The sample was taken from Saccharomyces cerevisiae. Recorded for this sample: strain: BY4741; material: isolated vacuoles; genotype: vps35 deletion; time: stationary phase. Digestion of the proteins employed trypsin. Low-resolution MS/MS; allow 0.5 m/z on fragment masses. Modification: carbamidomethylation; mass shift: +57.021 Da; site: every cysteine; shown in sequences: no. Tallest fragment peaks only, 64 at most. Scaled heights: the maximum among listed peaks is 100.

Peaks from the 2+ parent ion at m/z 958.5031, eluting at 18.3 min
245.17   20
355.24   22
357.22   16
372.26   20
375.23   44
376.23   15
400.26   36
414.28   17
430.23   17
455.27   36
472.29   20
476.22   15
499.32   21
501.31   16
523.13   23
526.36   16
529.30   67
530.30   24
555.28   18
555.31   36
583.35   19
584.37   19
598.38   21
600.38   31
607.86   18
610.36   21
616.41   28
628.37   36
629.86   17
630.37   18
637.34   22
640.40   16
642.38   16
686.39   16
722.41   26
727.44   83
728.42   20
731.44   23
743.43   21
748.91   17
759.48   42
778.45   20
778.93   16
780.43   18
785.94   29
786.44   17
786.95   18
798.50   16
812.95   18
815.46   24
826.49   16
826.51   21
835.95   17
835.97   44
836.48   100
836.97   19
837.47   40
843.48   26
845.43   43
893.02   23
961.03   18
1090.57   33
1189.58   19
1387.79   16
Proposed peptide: DLVSGGVVVSNASDKIEIN
Conf.: 0.99
Molecular formula: C81H138N22O31; Precursor error: +0.9 ppm; Backbone bonds with an ion: 9 of 18
Assignments: y3-H2O at 357.22 | y3 at 375.23 | y3 13C at 376.23 | b5 at 472.29 | a6 at 501.31 | b6 at 529.30 | b6 13C at 530.30 | y5-H2O at 598.38 | a7 at 600.38 | b7-H2O at 610.36 | y5 at 616.41 | b7 at 628.37 | b8 at 727.44 | b8 13C at 728.42 | y6 at 731.44 | a9 at 798.50 | b9 at 826.51 | b17++ at 835.97 | y10 at 1090.57 | y11 at 1189.58 | y13 at 1387.79